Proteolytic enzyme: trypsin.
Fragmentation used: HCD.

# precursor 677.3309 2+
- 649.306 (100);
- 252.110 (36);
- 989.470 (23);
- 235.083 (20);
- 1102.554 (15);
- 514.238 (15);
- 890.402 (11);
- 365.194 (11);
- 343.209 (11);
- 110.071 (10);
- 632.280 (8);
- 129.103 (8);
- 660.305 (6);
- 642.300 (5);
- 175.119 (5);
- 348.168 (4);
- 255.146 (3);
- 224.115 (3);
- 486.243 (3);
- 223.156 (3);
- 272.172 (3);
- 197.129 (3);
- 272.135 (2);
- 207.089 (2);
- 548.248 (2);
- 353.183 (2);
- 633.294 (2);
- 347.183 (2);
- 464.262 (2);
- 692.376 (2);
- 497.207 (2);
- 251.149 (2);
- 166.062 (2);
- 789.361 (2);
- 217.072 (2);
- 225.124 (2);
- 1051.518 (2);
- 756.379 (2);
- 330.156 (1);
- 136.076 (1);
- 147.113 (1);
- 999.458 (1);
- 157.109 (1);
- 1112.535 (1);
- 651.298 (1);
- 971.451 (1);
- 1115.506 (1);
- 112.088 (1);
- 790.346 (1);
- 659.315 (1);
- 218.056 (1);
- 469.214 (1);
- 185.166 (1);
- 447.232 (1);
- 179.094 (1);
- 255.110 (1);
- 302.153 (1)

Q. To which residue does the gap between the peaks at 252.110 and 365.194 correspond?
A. A gap of 113.084 fits leucine or isoleucine (L/I), residue mass 113.084.

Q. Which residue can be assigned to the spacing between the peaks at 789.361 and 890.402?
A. It works out to 101.041, which fits threonine (T) (residue mass 101.048).

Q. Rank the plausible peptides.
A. NHIVTDWDTPR
Probability correct: 99%
Next best: nothing close

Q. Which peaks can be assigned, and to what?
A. 110.071 imm H, 112.088 imm R-NH3, 157.109 y1-H2O, 175.119 y1, 223.156 internal HI-CO, 224.115 a2, 235.083 b2-NH3, 251.149 internal HI, 252.110 b2, 255.146 y2-NH3, 272.172 y2, 347.183 b3-H2O, 348.168 b3-NH3, 365.194 b3, 447.232 b4-NH3, 464.262 b4, 789.361 y6, 890.402 y7, 971.451 y8-H2O, 989.470 y8, 1102.554 y9